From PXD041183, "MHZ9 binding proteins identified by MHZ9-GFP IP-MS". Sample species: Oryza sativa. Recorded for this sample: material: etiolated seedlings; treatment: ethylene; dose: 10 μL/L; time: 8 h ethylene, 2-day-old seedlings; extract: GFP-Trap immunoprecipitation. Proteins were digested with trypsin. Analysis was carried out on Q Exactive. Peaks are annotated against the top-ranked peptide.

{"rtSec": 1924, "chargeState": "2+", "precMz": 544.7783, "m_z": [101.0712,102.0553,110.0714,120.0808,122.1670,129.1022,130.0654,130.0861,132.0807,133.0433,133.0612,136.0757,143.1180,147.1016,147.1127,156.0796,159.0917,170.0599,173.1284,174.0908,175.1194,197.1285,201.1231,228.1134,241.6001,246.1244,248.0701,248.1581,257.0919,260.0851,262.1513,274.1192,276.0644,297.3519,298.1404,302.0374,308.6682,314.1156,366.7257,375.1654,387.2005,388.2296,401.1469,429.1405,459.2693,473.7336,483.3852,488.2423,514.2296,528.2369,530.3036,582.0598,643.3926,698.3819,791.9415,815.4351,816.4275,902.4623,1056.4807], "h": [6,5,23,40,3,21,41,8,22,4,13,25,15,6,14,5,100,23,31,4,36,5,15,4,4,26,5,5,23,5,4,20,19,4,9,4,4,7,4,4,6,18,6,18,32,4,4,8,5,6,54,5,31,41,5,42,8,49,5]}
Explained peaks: 175.1194: y1, 388.2296: y4, 459.2693: y5, 530.3036: y6, 643.3926: y7, 815.4351: y9, 902.4623: y10, 274.1192: b2, 246.1244: a2, 159.0917: immonium W
First choice: WSGDLAAAAAR, probability 0.99
Monoisotopic mass: 1087.5411 Da; Bonds covered: 7 of 10; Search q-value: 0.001; Source protein: Os03g0733332 protein (OSJNBa0079G12.5, C7IZG7); Protein's organism: Oryza sativa; Precursor neutral mass: 1087.542 Da; Stretches of unproven order: G3-D4